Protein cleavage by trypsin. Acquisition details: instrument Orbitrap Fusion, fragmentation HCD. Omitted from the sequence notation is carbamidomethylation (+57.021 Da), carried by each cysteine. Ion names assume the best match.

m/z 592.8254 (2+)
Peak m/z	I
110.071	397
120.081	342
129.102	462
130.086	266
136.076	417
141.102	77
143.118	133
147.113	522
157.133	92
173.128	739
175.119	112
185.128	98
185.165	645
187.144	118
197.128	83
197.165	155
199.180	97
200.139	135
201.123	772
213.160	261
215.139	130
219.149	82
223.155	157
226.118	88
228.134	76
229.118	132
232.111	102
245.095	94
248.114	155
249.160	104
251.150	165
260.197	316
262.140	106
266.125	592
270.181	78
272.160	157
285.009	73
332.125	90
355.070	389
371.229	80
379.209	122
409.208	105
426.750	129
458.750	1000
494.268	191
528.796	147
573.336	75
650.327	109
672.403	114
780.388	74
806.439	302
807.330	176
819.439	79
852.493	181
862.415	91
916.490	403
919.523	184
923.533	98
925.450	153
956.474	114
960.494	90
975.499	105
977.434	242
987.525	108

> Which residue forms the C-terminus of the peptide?
Lysine (K).

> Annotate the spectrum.
  147.113 y1 +K
  260.197 y2 +I
  806.439 y7
  919.523 y8 +I
  528.796 y9^2 +H
  266.125 b3 +GAH
  379.209 b4 +I
  925.450 b9
  129.102 y1-18
  130.086 y1-17
  371.229 y3-18
  248.114 b3-18
  110.071 immonium H
  120.081 immonium F

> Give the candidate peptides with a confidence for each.
#1 GAHIGNFVEIK, probability 99%

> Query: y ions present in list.
y1, y2, y7, y8 and y9.

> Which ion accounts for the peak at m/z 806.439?
Assignment for m/z 806.439: y7, i.e. the last 7 residues (GNFVEIK), charge 1+.